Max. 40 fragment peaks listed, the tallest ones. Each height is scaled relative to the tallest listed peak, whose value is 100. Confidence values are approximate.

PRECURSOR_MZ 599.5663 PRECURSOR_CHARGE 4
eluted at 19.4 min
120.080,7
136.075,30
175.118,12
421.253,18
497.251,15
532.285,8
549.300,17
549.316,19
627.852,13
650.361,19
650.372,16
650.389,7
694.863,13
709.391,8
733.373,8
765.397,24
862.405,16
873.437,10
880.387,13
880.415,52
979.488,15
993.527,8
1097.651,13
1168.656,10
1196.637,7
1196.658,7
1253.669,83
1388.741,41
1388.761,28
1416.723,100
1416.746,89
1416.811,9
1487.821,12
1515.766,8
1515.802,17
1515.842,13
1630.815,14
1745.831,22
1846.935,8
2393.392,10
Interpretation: PGRGEPRFISVGYVDDTQFVR
Est. probability: 99%
Mods: none | Chemical formula: C107H163N31O32 | Calculated mass: 2394.2080 Da | Error: +11.7 ppm | Intensity explained: 69% | Backbone bonds with an ion: 11 of 20 | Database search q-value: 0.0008 | Neutral mass: 2394.236 Da | Residues the ladder does not order: P1-E5, P6-S10, F19-V20
Peak assignments:
175.118  y1
421.253  y3
549.316  y4
650.361  y5
765.397  y6
880.415  y7
979.488  y8
497.251  b5
549.300  b10 2+
1196.658  b11
1253.669  b12
1416.746  b13
1515.802  b14
1630.815  b15
1745.831  b16
873.437  b16 2+
1846.935  b17
532.285  y4-NH3
862.405  y7-H2O
733.373  b7-NH3
993.527  b9-NH3
1168.656  a11
1388.741  a13
1487.821  a14
120.080  imm(F)
136.075  imm(Y)

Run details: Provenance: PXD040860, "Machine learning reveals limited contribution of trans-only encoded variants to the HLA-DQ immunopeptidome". The origin of the sample is Homo sapiens. Sample conditions: run type: fraction series; strain: IHW09061; material: HLA-homozygous B lymphoblastoid cells; medium: RPMI with 15% fetal bovine serum and sodium pyruvate; extract: HLA-DQ-bound peptides (SPVL3 antibody affinity eluate); fraction: RP-HPLC fraction 22. These are peptides measured without any protease digest. Data acquired on TripleTOF 5600.